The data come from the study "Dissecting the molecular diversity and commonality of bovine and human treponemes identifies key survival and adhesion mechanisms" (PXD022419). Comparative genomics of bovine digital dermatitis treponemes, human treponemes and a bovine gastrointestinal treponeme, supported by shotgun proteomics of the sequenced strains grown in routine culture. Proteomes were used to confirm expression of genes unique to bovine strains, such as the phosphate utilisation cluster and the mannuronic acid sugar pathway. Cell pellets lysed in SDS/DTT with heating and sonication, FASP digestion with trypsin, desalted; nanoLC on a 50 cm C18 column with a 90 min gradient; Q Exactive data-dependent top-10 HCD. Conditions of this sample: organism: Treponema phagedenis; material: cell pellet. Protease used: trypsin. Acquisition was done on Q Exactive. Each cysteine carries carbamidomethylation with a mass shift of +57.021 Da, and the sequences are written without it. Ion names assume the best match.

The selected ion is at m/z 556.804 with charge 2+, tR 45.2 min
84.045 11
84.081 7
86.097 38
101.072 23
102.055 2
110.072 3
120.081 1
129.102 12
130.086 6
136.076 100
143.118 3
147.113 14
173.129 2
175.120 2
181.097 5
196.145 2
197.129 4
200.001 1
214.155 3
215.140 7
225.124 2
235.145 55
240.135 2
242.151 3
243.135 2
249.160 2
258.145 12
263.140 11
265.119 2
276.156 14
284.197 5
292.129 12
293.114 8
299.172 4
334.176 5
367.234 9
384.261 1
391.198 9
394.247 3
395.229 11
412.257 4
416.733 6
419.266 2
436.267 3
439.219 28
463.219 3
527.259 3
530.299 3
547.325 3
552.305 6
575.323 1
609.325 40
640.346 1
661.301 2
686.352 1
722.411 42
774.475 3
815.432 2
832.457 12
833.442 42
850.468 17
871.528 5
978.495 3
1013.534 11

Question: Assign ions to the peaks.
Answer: 147.113 is y1 +K | 276.156 is y2 +E | 439.219 is y3 +Y | 552.305 is y4 +L | 609.325 is y5 +G | 722.411 is y6 +L | 850.468 is y7 +Q | 1013.534 is y8 +Y | 263.140 is b2 +VY | 391.198 is b3 +Q | 129.102 is y1-H2O | 130.086 is y1-NH3 | 258.145 is y2-H2O | 832.457 is y7-H2O | 833.442 is y7-NH3 | 416.733 is y7-H2O++ | 235.145 is a2 | 214.155 is int QL-CO | 242.151 is int QL | 265.119 is int YE-CO | 284.197 is int LGL | 292.129 is int YQ | 293.114 is int YE | 299.172 is int QLG | 334.176 is int GLY | 412.257 is int QLGL | 463.219 is int GLYE | 84.045 is immonium E-H2O | 84.081 is immonium K-NH3 | 86.097 is immonium L/I | 101.072 is immonium Q | 102.055 is immonium E | 136.076 is immonium Y

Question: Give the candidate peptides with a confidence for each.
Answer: VYQLGLYEK, 0.99

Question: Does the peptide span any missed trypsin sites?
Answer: No missed cleavages.

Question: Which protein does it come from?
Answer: L-ribulose-5-phosphate 3-epimerase (FUT82_11180, A0AAE6IV30, Treponema phagedenis), residues 4 to 12; the same sequence is also encoded elsewhere (other genes: 1).